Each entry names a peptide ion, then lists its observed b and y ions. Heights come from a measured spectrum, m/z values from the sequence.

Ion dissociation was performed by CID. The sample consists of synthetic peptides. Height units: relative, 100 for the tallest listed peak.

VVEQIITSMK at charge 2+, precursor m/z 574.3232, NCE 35
199.144/19 b2
278.153/4 y2
328.187/8 b3
346.704/2 y6^2+
365.185/34 y3
456.245/9 b4
466.233/65 y4
475.255/22 y8^2+
524.789/7 y9^2+
579.317/14 y5
682.413/21 b6
692.401/20 y6
783.461/12 b7
820.460/28 y7
870.493/2 b8
949.502/100 y8
1001.534/5 b9
1048.571/4 y9

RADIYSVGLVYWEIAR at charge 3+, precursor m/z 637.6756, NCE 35
228.146/2 b2
244.645/2 y4^2+
246.156/13 y2
310.164/3 b5^2+
337.685/1 y5^2+
343.172/1 b3
359.240/15 y3
403.214/3 b7^2+
419.216/15 y6^2+
431.725/13 b8^2+
456.257/7 b4
468.751/7 y7^2+
488.283/64 y4
525.293/11 y8^2+
537.801/80 b10^2+
553.803/7 y9^2+
603.338/6 y10^2+
619.320/100 b5
674.362/48 y5
706.352/7 b6
712.372/27 b12^2+
728.385/4 y12^2+
776.893/51 b13^2+
784.927/2 y13^2+
805.420/7 b7
833.435/54 b14^2+
837.425/66 y6
842.441/5 y14^2+
862.442/23 b8
868.954/17 b15^2+
936.494/17 y7
975.526/21 b9
1049.578/3 y8
1074.594/17 b10
1106.599/3 y9
1237.658/3 b11

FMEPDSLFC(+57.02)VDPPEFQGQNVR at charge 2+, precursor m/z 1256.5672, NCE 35
573.310/3 y5
701.369/2 y6
820.355/4 b7
848.437/5 y7
967.423/5 b8
1052.991/17 y18^2+
1074.533/3 y9
1117.513/3 y19^2+
1127.454/3 b9
1171.585/100 y10
1226.522/11 b10
1286.612/17 y11
1341.549/43 b11
1385.681/3 y12
1545.711/9 y13
1664.697/2 b14
1692.780/5 y14
1811.766/1 b15
1939.824/1 b16

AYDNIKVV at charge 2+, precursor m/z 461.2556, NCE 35
217.155/22 y2
235.108/30 b2
344.205/4 y6^2+
345.250/29 y3
350.135/15 b3
353.182/2 b6^2+
402.716/21 b7^2+
425.737/12 y7^2+
572.377/20 y5
577.262/31 b5
687.404/100 y6
705.357/25 b6
804.425/77 b7
850.467/2 y7